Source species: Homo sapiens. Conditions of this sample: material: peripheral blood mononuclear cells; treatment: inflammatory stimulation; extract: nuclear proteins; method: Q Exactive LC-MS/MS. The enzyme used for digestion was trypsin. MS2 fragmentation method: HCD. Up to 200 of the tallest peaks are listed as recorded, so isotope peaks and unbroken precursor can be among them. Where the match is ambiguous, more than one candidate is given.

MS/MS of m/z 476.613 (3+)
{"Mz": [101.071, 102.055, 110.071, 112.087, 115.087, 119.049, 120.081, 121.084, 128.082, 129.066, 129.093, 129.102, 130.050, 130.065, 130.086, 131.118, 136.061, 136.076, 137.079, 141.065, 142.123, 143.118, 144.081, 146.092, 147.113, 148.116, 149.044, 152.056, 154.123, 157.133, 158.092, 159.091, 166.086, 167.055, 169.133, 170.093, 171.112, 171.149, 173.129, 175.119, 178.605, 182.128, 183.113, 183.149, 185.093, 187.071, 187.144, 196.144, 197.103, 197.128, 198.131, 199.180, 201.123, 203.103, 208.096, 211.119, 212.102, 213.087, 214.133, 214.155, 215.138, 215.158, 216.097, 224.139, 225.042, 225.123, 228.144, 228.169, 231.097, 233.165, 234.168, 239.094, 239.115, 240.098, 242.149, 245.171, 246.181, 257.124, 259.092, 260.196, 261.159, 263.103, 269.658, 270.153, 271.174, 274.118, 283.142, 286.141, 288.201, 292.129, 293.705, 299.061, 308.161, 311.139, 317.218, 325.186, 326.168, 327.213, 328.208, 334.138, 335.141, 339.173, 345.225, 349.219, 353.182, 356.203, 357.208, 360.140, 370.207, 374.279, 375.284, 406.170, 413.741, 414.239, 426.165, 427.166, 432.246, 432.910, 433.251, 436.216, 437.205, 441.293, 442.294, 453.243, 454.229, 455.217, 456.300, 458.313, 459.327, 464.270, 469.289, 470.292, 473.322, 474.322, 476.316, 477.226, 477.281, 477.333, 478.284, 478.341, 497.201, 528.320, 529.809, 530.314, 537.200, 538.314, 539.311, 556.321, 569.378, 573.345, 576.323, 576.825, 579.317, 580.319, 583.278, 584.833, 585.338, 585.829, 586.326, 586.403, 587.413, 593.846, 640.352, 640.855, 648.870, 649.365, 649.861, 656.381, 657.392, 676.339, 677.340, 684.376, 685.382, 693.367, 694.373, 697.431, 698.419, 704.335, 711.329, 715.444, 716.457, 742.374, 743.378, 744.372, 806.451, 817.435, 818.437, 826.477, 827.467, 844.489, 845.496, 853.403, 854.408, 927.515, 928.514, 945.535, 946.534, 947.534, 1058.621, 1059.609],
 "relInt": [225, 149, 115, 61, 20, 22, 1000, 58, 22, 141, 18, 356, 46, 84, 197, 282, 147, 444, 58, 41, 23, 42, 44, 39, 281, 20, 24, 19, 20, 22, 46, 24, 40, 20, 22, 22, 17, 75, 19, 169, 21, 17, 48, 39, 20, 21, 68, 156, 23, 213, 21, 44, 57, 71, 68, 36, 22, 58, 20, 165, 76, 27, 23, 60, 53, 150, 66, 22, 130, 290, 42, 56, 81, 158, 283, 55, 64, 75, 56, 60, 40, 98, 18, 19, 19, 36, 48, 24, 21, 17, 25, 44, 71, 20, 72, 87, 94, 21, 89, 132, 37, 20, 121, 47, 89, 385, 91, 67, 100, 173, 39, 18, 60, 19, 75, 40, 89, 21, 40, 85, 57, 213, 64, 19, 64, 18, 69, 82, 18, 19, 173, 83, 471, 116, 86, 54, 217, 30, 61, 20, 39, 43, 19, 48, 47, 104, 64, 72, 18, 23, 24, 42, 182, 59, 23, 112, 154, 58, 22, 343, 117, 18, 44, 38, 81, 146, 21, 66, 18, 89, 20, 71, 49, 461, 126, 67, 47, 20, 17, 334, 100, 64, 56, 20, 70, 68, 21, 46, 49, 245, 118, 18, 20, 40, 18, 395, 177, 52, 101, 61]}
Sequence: IQQLTEEIGRLK
P(correct): 0.99
Next best: none close
Modified residues: none
Chemical formula: C62H110N18O20
Monoisotopic mass: 1426.8144 Da
From protein: Nucleoprotein TPR (TPR, P12270)
Location: 1368-1379
Species: Homo sapiens
Measured neutral mass: 1426.817 Da
Stretches of unproven order: I1-Q2, G9-R10
Ions assigned:
147.113,y1
260.196,y2
473.322,y4
586.403,y5
293.705,y5 2+
715.444,y6
844.489,y7
945.535,y8
1058.621,y9
529.809,y9 2+
593.846,y10 2+
242.149,b2
370.207,b3
129.102,y1-H2O
130.086,y1-NH3
569.378,y5-NH3
697.431,y6-H2O
698.419,y6-NH3
349.219,y6-H2O 2+
826.477,y7-H2O
827.467,y7-NH3
413.741,y7-H2O 2+
464.270,y8-H2O 2+
584.833,y10-H2O 2+
648.870,y11-H2O 2+
224.139,b2-H2O
225.123,b2-NH3
353.182,b3-NH3
214.155,a2
327.213,internal-IGR
360.140,internal-TEE
101.071,Imm-Q
102.055,Imm-E
112.087,Imm-R-NH3
148.116,y1 isotope
215.158,a2 isotope
414.239,y7-H2O 2+ isotope
474.322,y4 isotope
585.338,y10-H2O 2+ isotope
845.496,y7 isotope
946.534,y8 isotope
947.534,y8 2nd isotope